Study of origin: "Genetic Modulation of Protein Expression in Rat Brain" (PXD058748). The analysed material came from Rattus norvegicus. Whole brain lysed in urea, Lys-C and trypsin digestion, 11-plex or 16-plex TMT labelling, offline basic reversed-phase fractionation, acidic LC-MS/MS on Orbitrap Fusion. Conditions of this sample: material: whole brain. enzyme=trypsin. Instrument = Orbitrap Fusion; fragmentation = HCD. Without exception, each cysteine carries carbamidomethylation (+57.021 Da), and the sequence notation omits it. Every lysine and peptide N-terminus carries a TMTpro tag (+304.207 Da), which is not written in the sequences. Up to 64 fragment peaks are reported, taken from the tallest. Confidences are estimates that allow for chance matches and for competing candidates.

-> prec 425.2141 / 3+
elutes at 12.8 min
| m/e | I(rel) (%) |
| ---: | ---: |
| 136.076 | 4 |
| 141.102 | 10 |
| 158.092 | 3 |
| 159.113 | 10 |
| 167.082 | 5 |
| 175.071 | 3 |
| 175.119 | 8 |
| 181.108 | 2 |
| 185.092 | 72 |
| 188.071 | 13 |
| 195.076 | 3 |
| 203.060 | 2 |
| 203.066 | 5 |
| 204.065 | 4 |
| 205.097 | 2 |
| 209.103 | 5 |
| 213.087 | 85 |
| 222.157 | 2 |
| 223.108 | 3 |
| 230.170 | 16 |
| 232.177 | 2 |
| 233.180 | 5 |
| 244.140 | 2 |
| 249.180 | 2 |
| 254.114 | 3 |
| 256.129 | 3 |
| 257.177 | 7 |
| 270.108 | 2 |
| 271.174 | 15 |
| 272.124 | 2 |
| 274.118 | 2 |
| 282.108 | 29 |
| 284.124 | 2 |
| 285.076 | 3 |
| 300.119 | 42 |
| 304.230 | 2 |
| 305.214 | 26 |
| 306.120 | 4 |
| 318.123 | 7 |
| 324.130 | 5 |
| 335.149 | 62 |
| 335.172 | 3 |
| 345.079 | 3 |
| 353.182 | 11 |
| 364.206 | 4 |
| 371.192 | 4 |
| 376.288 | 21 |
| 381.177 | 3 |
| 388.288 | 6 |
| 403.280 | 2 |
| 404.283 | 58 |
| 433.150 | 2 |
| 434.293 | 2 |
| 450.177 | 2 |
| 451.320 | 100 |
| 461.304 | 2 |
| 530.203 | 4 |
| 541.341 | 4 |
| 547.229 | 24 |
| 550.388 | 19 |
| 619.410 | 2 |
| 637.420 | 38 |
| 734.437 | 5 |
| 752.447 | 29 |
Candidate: VHADPDCR (99%)
Mods: only the fixed ones
Theoretical neutral mass: 1272.6206 Da
Cleavages seen: 6 of 7
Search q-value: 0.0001
Precursor neutral mass: 1272.620 Da
Order not fixed by the main ion series: A3-D4
Ion assignments:
175.119  y1
335.149  y2
450.177  y3
547.229  y4
274.118  y4²⁺
404.283  b1
541.341  b2
271.174  b2²⁺
364.206  b4²⁺
158.092  y1-NH3
318.123  y2-NH3
433.150  y3-NH3
530.203  y4-NH3
376.288  a1
284.124  int(ADP)
324.130  int(HAD)
305.214  tag ion